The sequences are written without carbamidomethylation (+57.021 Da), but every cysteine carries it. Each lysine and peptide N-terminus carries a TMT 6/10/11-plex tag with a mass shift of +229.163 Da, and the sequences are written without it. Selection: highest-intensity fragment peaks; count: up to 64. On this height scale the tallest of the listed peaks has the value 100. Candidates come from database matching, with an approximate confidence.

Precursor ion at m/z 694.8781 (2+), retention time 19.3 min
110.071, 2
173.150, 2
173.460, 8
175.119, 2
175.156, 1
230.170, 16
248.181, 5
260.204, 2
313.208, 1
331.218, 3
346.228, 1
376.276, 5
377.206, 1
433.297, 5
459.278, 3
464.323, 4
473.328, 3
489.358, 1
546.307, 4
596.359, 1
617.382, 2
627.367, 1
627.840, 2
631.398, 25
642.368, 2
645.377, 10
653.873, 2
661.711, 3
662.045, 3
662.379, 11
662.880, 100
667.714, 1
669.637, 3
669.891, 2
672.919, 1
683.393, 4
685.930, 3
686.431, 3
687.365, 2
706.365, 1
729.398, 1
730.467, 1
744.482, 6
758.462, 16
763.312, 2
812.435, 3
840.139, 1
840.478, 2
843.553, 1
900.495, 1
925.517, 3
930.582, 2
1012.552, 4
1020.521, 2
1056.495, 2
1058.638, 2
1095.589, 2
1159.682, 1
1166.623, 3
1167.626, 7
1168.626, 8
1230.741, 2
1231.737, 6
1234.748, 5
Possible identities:
1. M(ox)SLESYGK	highly likely
Modified residues: oxidation on M1
From protein: Coiled-coil domain-containing protein 136 (CCDC136, Q96JN2)
Fragment annotation: y1 376.276, y2 433.297, y3 596.359, y4 683.393, y5 812.435, y6 925.517, y7 1012.552, b1 377.206, b4 706.365, b4-CH4SO 642.368, b5-CH4SO 729.398, p-CH4SO++ 662.880, whole tag 230.170
Further peaks fit a co-eluting peptide: TQSVIPTGK (2+, m/z 694.93): b2 459.278, b3 546.307, y4 631.398, b4 645.377, y5 744.482, b5 758.462, y6 843.553, y7 930.582, y8 1058.638

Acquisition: The sample originates from Homo sapiens. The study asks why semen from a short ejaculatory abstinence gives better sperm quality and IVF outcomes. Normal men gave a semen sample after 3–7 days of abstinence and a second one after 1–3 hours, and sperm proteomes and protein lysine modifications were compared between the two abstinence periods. Sample conditions: material: sperm from semen; clinical group: normal. The digesting enzyme was trypsin. How were the spectra acquired? On Orbitrap Fusion, using HCD.